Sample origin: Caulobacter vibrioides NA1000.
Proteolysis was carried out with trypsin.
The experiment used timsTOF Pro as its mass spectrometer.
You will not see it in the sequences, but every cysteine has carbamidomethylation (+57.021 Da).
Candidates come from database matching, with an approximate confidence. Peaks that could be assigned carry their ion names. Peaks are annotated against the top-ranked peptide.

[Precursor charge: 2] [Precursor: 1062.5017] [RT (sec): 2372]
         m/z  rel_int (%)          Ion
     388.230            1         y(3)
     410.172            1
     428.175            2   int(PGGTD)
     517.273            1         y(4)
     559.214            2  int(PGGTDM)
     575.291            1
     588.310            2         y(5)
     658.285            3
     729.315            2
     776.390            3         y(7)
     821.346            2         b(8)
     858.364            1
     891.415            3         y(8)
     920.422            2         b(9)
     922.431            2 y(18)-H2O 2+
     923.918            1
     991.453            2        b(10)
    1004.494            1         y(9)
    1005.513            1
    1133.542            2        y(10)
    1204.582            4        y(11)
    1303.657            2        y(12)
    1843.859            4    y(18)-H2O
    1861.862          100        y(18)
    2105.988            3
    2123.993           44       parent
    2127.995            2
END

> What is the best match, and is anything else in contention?
YVPGGTDMVAELDSTAENVR [firm]

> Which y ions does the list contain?
y3, y4, y5, y7, y8, y9, y10, y11, y12 and y18.

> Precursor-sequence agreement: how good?
Computed m/z 1062.4993, giving +2.2 ppm error.